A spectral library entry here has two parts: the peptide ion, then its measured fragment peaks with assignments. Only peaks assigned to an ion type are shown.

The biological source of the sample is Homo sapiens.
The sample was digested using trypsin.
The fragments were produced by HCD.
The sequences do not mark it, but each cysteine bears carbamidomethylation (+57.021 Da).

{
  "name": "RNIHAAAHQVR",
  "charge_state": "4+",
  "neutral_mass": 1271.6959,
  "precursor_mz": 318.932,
  "peakList": [[101.071,32,"Imm-Q"],[110.072,1000,"Imm-H"],[112.087,25,"Imm-R-NH3"],[115.087,71,"internal AA-CO"],[143.082,60,"internal AA"],[157.109,20,"y1-H2O"],[158.093,50,"y1-NH3"],[175.119,163,"y1"],[181.108,51,"internal HA-CO"],[192.621,36,"b3^2+"],[209.103,74,"internal HA"],[243.156,34,"a2"],[252.638,85,"b4-NH3^2+"],[254.125,21,"b2-NH3"],[261.151,220,"b4^2+"],[270.156,137,"y4^2+"],[271.151,206,"b2"],[274.187,128,"y2"],[280.141,19,"internal HAA"],[296.669,199,"b5^2+"],[297.162,38,"y8^3+"],[305.675,69,"y5^2+"],[314.675,34,"parent-NH3^4+"],[314.925,24,"parent-NH3^4+ 13C"],[323.183,22,"b6-H2O^2+"],[332.188,180,"b6^2+"],[341.193,45,"y6^2+"],[351.177,33,"internal HAAA"],[356.240,292,"a3"],[367.209,35,"b3-NH3"],[367.706,51,"b7^2+"],[368.198,24,"y7-NH3^2+"],[376.712,60,"y7^2+"],[384.235,278,"b3"],[385.219,94,"y3-NH3"],[402.246,263,"y3"],[445.241,25,"y8^2+"],[504.268,19,"b4-NH3"],[521.294,56,"b4"],[539.305,85,"y4"],[610.342,90,"y5"],[663.369,30,"b6"],[681.379,63,"y6"],[706.411,49,"a7"],[734.406,62,"b7"],[752.416,40,"y7"]]
}
How sure: secure

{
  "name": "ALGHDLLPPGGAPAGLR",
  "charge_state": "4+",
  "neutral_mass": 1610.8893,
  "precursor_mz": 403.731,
  "peakList": [[110.072,161,"Imm-H"],[112.088,33,"Imm-R-NH3"],[155.082,30,"internal PG"],[157.134,43,"a2"],[158.093,72,"y1-NH3"],[175.120,1000,"y1"],[195.088,23,"internal GH"],[201.124,83,"internal DL-CO"],[212.103,71,"internal PGG"],[226.120,24,"internal GAP"],[229.119,148,"internal DL"],[257.163,127,"y5^2+"],[283.143,45,"internal PGGA"],[304.163,32,"b6^2+"],[309.157,65,"internal PPGG"],[310.117,32,"internal GHD"],[345.226,95,"y3"],[380.194,61,"internal PPGGA"],[398.229,43,"y9^2+"],[416.264,151,"y4"],[423.200,35,"internal LGHD"],[494.237,54,"b5"],[513.316,168,"y5"],[579.329,26,"a6"],[607.322,105,"b6"],[641.376,31,"y7"],[698.397,87,"y8"],[720.407,98,"b7"],[795.451,55,"y9"]]
}
How sure: secure

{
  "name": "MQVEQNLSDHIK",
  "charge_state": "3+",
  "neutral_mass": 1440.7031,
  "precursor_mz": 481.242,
  "peakList": [[101.071,163,"Imm-Q"],[102.056,128,"Imm-E"],[104.053,781,"Imm-M"],[110.072,95,"Imm-H"],[129.103,72,"y1-H2O"],[130.086,139,"y1-NH3"],[147.113,220,"y1"],[183.113,108,"internal LS-H2O"],[201.124,153,"internal LS"],[229.118,131,"internal VE"],[243.080,217,"b2-NH3"],[260.107,474,"b2"],[260.197,72,"y2"],[340.127,158,"internal SDH"],[342.149,138,"b3-NH3"],[357.177,99,"internal QVE"],[359.175,136,"b3"],[397.256,215,"y3"],[453.210,114,"internal LSDH"],[468.749,104,"y8-H2O^2+"],[469.242,121,"y8-NH3^2+"],[477.755,69,"y8^2+"],[488.220,159,"b4"],[512.282,151,"y4"],[533.269,65,"y9-H2O^2+"],[581.308,49,"y5-H2O"],[583.297,109,"y10-NH3^2+"],[591.810,216,"y10^2+"],[599.315,1000,"y5"],[616.276,131,"b5"],[646.833,133,"y11-H2O^2+"],[647.331,241,"y11-NH3^2+"],[655.841,70,"y11^2+"],[712.400,242,"y6"],[713.291,89,"b6-NH3"],[730.320,167,"b6"],[809.416,77,"y7-NH3"],[826.443,265,"y7"],[937.476,138,"y8-NH3"],[954.497,104,"y8"]]
}
How sure: secure

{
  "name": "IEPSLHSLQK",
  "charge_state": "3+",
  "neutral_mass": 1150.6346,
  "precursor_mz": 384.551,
  "peakList": [[110.071,229,"Imm-H"],[129.102,487,"y1-H2O"],[130.086,194,"y1-NH3"],[147.112,286,"y1"],[157.097,65,"internal PS-CO"],[173.128,92,"internal SL-CO"],[185.092,136,"internal PS"],[201.123,58,"internal SL"],[215.139,1000,"a2"],[243.134,314,"b2"],[258.142,138,"y2-NH3"],[275.171,80,"y2"],[303.843,61,"y8^3+"],[306.675,62,"y5^2+"],[354.212,170,"y6-H2O^2+"],[398.218,49,"y7-NH3^2+"],[406.734,205,"y7^2+"],[455.260,746,"y8^2+"],[475.287,202,"y4"],[510.774,202,"y9-H2O^2+"],[522.267,54,"internal PSLHS"],[594.330,53,"y5-H2O"],[612.345,376,"y5"],[707.414,239,"y6-H2O"],[725.431,162,"y6"],[812.458,344,"y7"]]
}
How sure: secure